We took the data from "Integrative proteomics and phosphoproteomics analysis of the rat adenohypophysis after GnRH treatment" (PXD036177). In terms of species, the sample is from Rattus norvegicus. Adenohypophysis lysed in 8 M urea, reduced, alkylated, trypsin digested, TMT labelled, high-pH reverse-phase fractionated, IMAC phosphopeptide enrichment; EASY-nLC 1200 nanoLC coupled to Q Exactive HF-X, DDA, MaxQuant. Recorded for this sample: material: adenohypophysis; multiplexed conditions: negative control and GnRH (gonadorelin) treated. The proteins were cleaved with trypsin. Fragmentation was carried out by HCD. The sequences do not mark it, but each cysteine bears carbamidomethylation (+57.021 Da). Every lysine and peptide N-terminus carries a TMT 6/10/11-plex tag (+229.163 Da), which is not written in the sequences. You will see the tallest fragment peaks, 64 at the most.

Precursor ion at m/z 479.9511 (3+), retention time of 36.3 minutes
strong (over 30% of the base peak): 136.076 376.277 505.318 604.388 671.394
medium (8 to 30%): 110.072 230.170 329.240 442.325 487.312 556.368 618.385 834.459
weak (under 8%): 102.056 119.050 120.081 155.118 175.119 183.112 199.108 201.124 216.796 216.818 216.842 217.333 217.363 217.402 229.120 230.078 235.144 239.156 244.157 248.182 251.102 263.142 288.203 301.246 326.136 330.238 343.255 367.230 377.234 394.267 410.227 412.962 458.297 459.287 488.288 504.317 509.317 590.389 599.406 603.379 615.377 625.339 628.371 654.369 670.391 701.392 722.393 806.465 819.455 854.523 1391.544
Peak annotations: 376.277: y1+ +K, 505.318: y2+ +E, 604.388: y3+ +V, 329.240: b1+ +V, 442.325: b2+ +I, 556.368: b3+ +N, 671.394: b4+ +D, 834.459: b5+ +Y, 487.312: y2-H2O+, 488.288: y2-NH3+, 244.157: y2-H2O++, 654.369: b4-NH3+, 301.246: a1+, 806.465: a5+, 201.124: int VE-CO, 229.120: int VE, 230.078: int ND, 235.144: int YV-CO, 263.142: int YV, 102.056: E immonium, 136.076: Y immonium, 230.170: whole tag
Matches: {"VINDYVEK": "very high"}
Share of listed intensity explained: 79%
Backbone bonds with an ion: 7 of 7
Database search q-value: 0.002
Precursor neutral mass: 1436.831 Da
Residues the ladder does not order: none
Looks chimeric with: FQIPPHAELR/3 at m/z 479.61, with 175.119: y1+, 288.203: y2+, 618.385: b3+, 625.339: y5+, 722.393: y6+, 819.455: y7+